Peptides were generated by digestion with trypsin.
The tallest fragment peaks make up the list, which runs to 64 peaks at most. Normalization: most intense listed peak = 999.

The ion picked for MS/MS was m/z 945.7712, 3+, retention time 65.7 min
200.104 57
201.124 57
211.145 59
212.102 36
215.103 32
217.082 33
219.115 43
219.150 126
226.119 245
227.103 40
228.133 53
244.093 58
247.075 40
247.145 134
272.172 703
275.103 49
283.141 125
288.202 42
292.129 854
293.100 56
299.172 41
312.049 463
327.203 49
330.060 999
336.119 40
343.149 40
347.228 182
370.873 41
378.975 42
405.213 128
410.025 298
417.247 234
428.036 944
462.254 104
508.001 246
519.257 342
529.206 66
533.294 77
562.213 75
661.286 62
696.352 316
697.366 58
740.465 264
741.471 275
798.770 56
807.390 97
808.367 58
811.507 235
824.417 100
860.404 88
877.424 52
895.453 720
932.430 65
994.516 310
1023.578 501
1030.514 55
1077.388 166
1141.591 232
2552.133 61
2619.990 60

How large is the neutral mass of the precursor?
2834.292 Da. Working: subtract the proton mass 1.00728 from the m/z, then multiply by 3.

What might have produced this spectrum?
YQLNPQGMDTSNMDVFVAQYADTVK (99%)

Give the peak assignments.
292.13: b2, 895.45: y8, 519.26: b4, 696.35: y6, 994.52: y9, 417.25: int(VFVA), 1141.59: y10, 347.23: y3, 405.21: b3, 283.14: int(PQG), 462.25: y4, 824.42: y7, 807.39: y7-NH3, 533.29: y5, 529.21: int(PQGMD), 932.43: b8, 275.10: b2-NH3, 299.17: int(VAQ)

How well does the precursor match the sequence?
Calculation gives m/z 945.7703, hence an error of +0.9 ppm.

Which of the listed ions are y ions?
y3, y4, y5, y6, y7, y8, y9 and y10.

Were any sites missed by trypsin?
No missed cleavages.

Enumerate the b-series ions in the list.
b2, b3, b4 and b8.